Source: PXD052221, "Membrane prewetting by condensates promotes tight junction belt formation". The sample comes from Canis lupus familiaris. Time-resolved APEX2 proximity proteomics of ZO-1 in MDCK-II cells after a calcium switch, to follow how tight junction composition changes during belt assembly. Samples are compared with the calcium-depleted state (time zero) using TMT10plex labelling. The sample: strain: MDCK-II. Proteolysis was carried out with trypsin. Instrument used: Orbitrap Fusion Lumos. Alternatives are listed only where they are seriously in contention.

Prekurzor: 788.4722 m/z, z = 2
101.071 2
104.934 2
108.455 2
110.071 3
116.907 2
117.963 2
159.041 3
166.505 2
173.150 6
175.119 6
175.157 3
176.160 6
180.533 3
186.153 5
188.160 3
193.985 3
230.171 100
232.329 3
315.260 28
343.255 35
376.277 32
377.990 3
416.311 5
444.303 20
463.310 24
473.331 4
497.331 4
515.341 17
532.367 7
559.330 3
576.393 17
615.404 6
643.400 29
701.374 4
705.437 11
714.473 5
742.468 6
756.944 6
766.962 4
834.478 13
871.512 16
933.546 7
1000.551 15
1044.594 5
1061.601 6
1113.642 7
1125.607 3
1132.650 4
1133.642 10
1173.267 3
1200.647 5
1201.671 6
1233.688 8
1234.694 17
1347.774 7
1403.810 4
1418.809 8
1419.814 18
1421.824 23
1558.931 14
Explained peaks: tag ion (230.171), b1 (343.255), y1 (376.277), b4 (643.400), a1 (315.260), y2 (463.310), b2 (444.303), b3 (515.341), y3 (576.393), b6 (871.512), b7 (1000.551), y5 (834.478), y4 (705.437), y9 (1233.688), y6 (933.546), b8 (1113.642), a4 (615.404), b5 (742.468), y7 (1061.601), a5 (714.473), a2 (416.311), b3-H2O (497.331), y8 (1132.650), Q immonium (101.071)
Candidate sequences:
#1 [+229.1629]-LTAQVEELSK[+229.1629] (99%)
Mods: a TMT 6/10/11-plex tag on the N-terminus and a TMT 6/10/11-plex tag on K10
Formula: C64[13C]8H124N14[15N]2O22
Precursor error: +0.8 ppm
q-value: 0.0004
Source protein: Nuclear mitotic apparatus protein 1 (NUMA1, A0A8I3NBH8)
Location: 1532-1541
Species: Canis lupus
Neutral mass: 1574.930 Da
Stretches of unproven order: none